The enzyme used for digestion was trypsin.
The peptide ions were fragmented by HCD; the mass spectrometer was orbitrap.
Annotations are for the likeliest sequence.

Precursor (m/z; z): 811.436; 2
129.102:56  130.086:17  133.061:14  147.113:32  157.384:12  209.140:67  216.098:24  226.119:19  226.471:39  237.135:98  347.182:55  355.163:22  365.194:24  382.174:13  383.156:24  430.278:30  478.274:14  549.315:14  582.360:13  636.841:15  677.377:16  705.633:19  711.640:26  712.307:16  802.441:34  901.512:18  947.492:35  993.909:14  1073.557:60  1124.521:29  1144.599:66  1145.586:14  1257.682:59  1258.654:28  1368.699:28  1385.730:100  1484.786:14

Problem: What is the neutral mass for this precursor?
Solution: With 1.00728 as the proton mass, (m/z − 1.00728) × 2 = 1620.857 Da.

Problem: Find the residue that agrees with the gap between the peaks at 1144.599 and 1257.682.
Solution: Taking the difference yields 113.083, in agreement with leucine or isoleucine (L/I), residue mass 113.084.

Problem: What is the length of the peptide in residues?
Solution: 16 amino acid residues.

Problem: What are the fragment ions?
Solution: 209.14: a2, 237.14: b2, 347.18: b3-18, 365.19: b3, 430.28: y4, 478.27: b4, 549.32: b5, 802.44: y8, 901.51: y9, 1073.56: y11, 1144.60: y12, 1257.68: y13, 1385.73: y14

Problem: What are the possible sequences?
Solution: HVQLAGDVVGTDALAR
Probability correct: 0.99

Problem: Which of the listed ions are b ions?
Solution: b2, b3, b4 and b5.

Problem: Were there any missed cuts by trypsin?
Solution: The peptide contains none.

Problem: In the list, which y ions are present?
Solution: y4, y8, y9, y11, y12, y13 and y14.

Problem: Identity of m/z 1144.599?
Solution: m/z 1144.599: y12, the last 12 residues (AGDVVGTDALAR), charge 1+.